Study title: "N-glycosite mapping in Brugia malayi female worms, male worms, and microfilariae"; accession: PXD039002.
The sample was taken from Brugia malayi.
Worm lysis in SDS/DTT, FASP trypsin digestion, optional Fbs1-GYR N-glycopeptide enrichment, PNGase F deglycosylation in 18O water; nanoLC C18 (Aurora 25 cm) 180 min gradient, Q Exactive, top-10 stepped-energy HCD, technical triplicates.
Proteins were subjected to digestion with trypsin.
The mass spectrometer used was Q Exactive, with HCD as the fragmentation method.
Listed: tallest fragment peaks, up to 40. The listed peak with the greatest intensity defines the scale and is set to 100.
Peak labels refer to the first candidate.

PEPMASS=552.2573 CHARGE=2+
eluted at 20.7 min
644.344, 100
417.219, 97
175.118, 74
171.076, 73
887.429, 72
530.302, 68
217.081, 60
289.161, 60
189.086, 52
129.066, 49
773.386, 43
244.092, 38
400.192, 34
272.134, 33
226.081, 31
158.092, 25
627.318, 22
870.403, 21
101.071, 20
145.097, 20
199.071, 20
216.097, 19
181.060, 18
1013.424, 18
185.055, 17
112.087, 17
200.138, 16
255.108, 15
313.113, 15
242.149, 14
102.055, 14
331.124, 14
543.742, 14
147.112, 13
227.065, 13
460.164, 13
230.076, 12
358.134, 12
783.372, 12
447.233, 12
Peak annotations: 175.118 = y1 | 289.161 = y2 | 417.219 = y3 | 530.302 = y4 | 644.344 = y5 | 773.386 = y6 | 887.429 = y7 | 217.081 = b2 | 331.124 = b3 | 460.164 = b4 | 158.092 = y1-NH3 | 272.134 = y2-NH3 | 400.192 = y3-NH3 | 627.318 = y5-NH3 | 870.403 = y7-NH3 | 199.071 = b2-H2O | 313.113 = b3-H2O | 189.086 = a2 | 543.742 = parent-NH3^2+ | 216.097 = int(NE-CO) | 226.081 = int(NE-H2O) | 230.076 = int(DN) | 242.149 = int(LQ) | 244.092 = int(NE) | 358.134 = int(NEN) | 101.071 = imm. Q | 102.055 = imm. E | 112.087 = imm. R-NH3
Leading candidate: TDNENLQNR
Match probability: 0.99
Alternatives: none
Modified residues: none; Theoretical neutral mass: 1102.5003 Da; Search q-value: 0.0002; Protein match: MARVEL domain-containing protein (Bm17681, A0A4E9FLI8); Position in protein: 26-34; Protein's organism: Brugia malayi